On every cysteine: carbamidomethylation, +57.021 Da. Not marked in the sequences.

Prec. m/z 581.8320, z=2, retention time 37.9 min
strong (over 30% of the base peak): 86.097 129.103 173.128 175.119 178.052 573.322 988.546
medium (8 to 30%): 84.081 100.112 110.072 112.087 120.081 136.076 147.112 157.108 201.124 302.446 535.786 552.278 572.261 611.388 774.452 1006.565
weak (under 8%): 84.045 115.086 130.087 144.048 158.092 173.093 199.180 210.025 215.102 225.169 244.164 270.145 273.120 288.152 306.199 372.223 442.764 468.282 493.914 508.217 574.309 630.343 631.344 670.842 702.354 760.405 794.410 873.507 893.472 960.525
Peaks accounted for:
175.119 y1 +R
552.278 y4 +YVD
794.410 y6 +IE
893.472 y7 +V
1006.565 y8 +I
611.388 b5
306.199 b5++
774.452 b6 +Y
988.546 b8 +VD
157.108 y1-H2O
158.092 y1-NH3
273.120 y2-NH3
573.322 p-NH3++
215.102 int. VD
84.045 Imm-E-H2O
86.097 Imm-L/I
112.087 Imm-R-NH3
136.076 Imm-Y
Interpretation: RIVIEYVDR, probability 0.99
Chemical formula: C52H87N15O15 | Intensity explained: 49% | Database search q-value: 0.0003 | Protein: Complement factor I (CFI, P05156) | Residues: 406-414 | Taxon: Homo sapiens | Precursor neutral mass: 1161.649 Da | Order taken from the database: I4-E5, V7-D8

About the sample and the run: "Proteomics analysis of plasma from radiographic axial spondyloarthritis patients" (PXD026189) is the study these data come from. The sample analysed here came from Homo sapiens. Cleavage enzyme: trypsin. Instrument | Q Exactive HF.